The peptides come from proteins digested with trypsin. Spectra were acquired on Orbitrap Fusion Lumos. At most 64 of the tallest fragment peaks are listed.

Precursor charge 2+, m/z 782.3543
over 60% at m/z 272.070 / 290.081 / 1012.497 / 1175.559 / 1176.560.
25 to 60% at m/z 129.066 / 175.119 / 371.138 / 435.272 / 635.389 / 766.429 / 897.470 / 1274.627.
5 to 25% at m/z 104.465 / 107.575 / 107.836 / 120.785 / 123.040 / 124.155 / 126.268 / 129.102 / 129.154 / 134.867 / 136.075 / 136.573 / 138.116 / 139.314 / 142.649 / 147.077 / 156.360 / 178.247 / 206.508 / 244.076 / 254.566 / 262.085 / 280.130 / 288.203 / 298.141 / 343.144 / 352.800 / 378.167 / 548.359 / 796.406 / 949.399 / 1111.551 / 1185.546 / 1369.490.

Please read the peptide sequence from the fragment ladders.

Neutral mass 1562.694 Da (precursor m/z 782.3543, 2+).

Beginning at water plus a proton (19.018), read the y ions from the C-terminus:
y1 175.119: +156.101 = R
y2 288.203: +113.084 = L/I
y3 435.272: +147.069 = F
y4 548.359: +113.087 = L/I
y5 635.389: +87.030 = S
y6 766.429: +131.040 = M
y7 897.470: +131.041 = M
y8 1012.497: +115.027 = D
y9 1175.559: +163.062 = Y
y10 1274.627: +99.068 = V
Remaining mass between the last y ion and MH+: 289.07 = a gap that could be C(+57.02) + E

That gives [289.07]VYDMMSLFLR; these steps do not settle the rest. Read L as L or I.

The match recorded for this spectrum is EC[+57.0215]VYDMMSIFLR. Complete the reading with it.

EC[+57.0215] accounts for the 289.07 gap (calc. 289.073).
Its calculated mass is 1562.693 Da, and the precursor gives 1562.694.

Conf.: confident, 99%
Peaks accounted for: y9 M+1 = 1176.560, y9 = 1175.559, y8 = 1012.497, b2 = 290.081, b2-18 = 272.070, y7 = 897.470, y10 = 1274.627, y5 = 635.389, b3-18 = 371.138, y1 = 175.119, y3 = 435.272, y6 = 766.429, Y immonium = 136.075, int VYD = 378.167, y2 = 288.203, y4 = 548.359, a2 = 262.085